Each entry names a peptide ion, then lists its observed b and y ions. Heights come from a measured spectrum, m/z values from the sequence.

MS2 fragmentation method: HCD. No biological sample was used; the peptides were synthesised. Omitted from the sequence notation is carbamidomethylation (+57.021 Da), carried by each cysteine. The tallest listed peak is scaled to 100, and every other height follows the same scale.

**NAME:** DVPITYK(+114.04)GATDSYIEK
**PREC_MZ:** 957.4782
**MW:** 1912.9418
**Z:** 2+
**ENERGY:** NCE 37
147.113 [23] [y1]
215.103 [20] [b2]
276.155 [37] [y2]
312.155 [34] [b3]
389.239 [28] [y3]
552.303 [17] [y4]
613.307 [13] [y10^2]
639.335 [43] [y5]
754.362 [19] [y6]
850.430 [8] [y14^2]
855.409 [30] [y7]
926.447 [19] [y8]
983.468 [100] [y9]
1225.606 [41] [y10]
1388.669 [17] [y11]
1489.717 [26] [y12]
END

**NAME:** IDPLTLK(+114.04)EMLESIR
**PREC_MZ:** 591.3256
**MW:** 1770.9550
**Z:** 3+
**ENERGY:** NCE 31
175.119 [6] [y1]
229.118 [30] [b2]
309.184 [2] [y5^2]
326.171 [5] [b3]
374.705 [2] [y6^2]
375.235 [16] [y3]
439.255 [2] [b4]
504.278 [39] [y4]
540.303 [3] [b5]
560.295 [15] [y8^2]
616.837 [5] [y9^2]
617.362 [38] [y5]
667.361 [19] [y10^2]
723.903 [7] [y11^2]
748.402 [18] [y6]
772.429 [100] [y12^2]
829.943 [12] [y13^2]
877.445 [23] [y7]
1119.583 [11] [y8]
1232.667 [4] [y9]
1333.714 [8] [y10]
END

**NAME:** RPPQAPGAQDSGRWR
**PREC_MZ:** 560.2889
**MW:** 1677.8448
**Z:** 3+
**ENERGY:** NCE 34
175.119 [12] [y1]
331.180 [100] [y5^2]
479.272 [6] [b4]
550.310 [25] [b5]
565.279 [12] [y10^2]
659.834 [12] [b13^2]
704.384 [12] [b7]
713.353 [19] [y13^2]
761.879 [50] [y14^2]
775.421 [12] [b8]
1018.506 [31] [b10]
END

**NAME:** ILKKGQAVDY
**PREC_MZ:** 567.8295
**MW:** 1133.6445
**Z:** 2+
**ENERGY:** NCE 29
182.081 [38] [y1]
227.175 [39] [b2]
297.108 [86] [y2]
355.270 [2] [b3]
370.245 [4] [b7^2]
396.177 [4] [y3]
419.779 [20] [b8^2]
454.745 [15] [y8^2]
477.293 [100] [b9^2]
483.365 [3] [b4]
511.287 [24] [y9^2]
540.387 [2] [b5]
652.294 [1] [y6]
668.445 [5] [b6]
739.482 [9] [b7]
780.389 [10] [y7]
838.551 [20] [b8]
908.484 [28] [y8]
953.578 [7] [b9]
1021.568 [7] [y9]
END

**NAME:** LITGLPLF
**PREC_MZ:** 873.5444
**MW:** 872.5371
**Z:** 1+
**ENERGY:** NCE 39
166.086 [4] [y1]
227.175 [46] [b2]
279.170 [44] [y2]
328.223 [10] [b3]
376.223 [100] [y3]
385.245 [84] [b4]
489.307 [4] [y4]
498.329 [6] [b5]
595.381 [3] [b6]
END

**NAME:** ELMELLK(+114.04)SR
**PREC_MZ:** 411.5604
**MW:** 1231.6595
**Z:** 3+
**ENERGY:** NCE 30
175.119 [14] [y1]
243.134 [18] [b2]
252.648 [10] [y3^2]
262.151 [70] [y2]
309.190 [22] [y4^2]
365.732 [11] [y5^2]
374.174 [20] [b3]
495.774 [3] [y7^2]
503.217 [5] [b4]
504.289 [100] [y3]
617.373 [60] [y4]
730.457 [39] [y5]
859.500 [19] [y6]
END

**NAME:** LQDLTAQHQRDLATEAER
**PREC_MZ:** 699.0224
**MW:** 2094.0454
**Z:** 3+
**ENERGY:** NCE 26
175.119 [2] [y1]
242.150 [19] [b2]
303.148 [7] [y5^2]
357.177 [15] [b3]
470.261 [2] [b4]
530.773 [2] [y9^2]
594.802 [6] [y10^2]
605.289 [2] [y5]
653.829 [4] [b11^2]
663.331 [9] [y11^2]
676.326 [4] [y6]
710.371 [4] [b12^2]
727.361 [6] [y12^2]
762.879 [17] [y13^2]
789.410 [2] [y7]
813.403 [35] [y14^2]
869.945 [20] [y15^2]
927.459 [100] [y16^2]
991.488 [7] [y17^2]
END

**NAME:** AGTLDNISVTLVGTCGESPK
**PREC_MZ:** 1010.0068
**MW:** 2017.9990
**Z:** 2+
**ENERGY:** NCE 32
147.113 [5] [y1]
230.114 [22] [b3]
244.166 [22] [y2]
331.198 [29] [y3]
343.198 [3] [b4]
458.225 [15] [b5]
460.240 [4] [y4]
517.262 [17] [y5]
572.267 [12] [b6]
677.292 [23] [y6]
685.352 [23] [b7]
772.384 [5] [b8]
778.340 [16] [y7]
835.361 [100] [y8]
871.452 [3] [b9]
934.430 [48] [y9]
972.500 [3] [b10]
1047.514 [29] [y10]
1148.562 [70] [y11]
1247.630 [26] [y12]
1334.662 [97] [y13]
1447.746 [14] [y14]
1561.789 [9] [y15]
1676.816 [8] [y16]
END

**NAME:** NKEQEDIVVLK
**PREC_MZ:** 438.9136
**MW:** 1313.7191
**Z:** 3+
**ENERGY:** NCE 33
147.113 [82] [y1]
180.136 [2] [y3^2]
229.670 [6] [y4^2]
243.145 [14] [b2]
260.197 [99] [y2]
286.213 [3] [y5^2]
315.148 [1] [b5^2]
359.265 [74] [y3]
372.188 [14] [b3]
372.662 [3] [b6^2]
458.334 [100] [y4]
500.246 [13] [b4]
536.798 [5] [y9^2]
571.418 [25] [y5]
600.845 [5] [y10^2]
629.289 [6] [b5]
686.445 [23] [y6]
744.316 [36] [b6]
815.487 [5] [y7]
857.400 [5] [b7]
956.468 [2] [b8]
END